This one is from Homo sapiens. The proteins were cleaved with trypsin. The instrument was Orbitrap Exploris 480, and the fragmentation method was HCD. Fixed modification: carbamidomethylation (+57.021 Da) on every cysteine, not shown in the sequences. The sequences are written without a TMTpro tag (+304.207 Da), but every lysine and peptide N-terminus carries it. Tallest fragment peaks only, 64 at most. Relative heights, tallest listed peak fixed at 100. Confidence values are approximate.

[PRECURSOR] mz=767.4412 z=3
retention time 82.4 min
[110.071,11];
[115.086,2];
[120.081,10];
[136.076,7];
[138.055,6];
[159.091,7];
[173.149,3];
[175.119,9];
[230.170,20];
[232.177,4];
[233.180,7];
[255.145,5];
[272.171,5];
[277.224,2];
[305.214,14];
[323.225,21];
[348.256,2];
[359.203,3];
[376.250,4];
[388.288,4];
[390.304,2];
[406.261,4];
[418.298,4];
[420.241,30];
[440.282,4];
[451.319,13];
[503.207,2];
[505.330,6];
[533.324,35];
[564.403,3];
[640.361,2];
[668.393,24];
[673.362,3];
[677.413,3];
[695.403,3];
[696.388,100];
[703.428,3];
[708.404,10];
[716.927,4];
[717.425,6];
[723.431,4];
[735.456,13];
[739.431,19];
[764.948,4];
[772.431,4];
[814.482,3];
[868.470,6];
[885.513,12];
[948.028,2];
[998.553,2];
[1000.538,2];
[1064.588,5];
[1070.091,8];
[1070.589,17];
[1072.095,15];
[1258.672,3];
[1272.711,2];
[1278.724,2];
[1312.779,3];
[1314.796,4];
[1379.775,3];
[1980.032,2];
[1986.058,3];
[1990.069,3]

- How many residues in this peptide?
  Residues: 15.

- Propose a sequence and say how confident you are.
  TFSLDKDIVTNVSPR, probability 0.99

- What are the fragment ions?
  y1 +R (175.119), y2 +P (272.171), y3 +S (359.203), y6 +TNV (673.362), y7 +V (772.431), y8 +I (885.513), y9 +D (1000.538), y10^2 +K (716.927), y14^2 (948.028), b1 +T (406.261), b3 +FS (640.361), b5 +LD (868.470), b7^2 +KD (708.404), b8^2 +I (764.948), b9^2 +V (814.482), y2-NH3 (255.145), imm. F (120.081), intact tag (305.214), y10^2 13C (717.425)

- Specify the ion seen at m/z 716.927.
  m/z 716.927 represents y10^2, namely the last 10 residues (KDIVTNVSPR), charge 2+.